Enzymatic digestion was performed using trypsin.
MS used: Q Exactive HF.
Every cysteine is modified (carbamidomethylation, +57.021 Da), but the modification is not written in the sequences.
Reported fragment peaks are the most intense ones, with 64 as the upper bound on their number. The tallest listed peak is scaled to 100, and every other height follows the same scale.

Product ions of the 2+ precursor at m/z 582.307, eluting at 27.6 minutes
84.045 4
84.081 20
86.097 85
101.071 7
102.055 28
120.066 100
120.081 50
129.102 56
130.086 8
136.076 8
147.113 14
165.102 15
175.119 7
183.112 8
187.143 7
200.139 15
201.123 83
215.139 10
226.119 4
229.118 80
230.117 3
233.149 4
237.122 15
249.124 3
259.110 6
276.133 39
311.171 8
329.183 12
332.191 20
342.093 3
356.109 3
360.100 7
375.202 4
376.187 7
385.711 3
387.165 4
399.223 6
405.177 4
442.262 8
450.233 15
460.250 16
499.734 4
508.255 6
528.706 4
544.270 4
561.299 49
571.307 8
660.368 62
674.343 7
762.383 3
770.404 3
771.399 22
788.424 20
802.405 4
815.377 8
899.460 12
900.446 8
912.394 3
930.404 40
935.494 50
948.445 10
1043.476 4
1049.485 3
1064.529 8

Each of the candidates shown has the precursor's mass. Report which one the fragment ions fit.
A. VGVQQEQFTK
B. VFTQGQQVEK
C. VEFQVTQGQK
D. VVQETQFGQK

Option C.

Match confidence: 99%
Fragment annotation:
- y1 +K, 147.113
- y3 +GQ, 332.191
- y4 +Q, 460.250
- y5 +T, 561.299
- y6 +V, 660.368
- y7 +Q, 788.424
- y8 +F, 935.494
- y9 +E, 1064.529
- b2 +VE, 229.118
- b3 +F, 376.187
- y1-H2O, 129.102
- y1-NH3, 130.086
- y5-NH3, 544.270
- y7-NH3, 771.399
- y7-H2O^2, 385.711
- a2, 201.123
- FQ internal, 276.133
- FQV internal, 375.202
- EFQ-H2O internal, 387.165
- EFQ internal, 405.177
- E-H2O immonium, 84.045
- K-NH3 immonium, 84.081
- Q immonium, 101.071
- E immonium, 102.055
- F immonium, 120.081
Probably co-isolated: AKELEEDDLT (2+), giving y1 120.066, b2 200.139, y2 233.149, b3 329.183, b5 571.307, b7 815.377, b8 930.404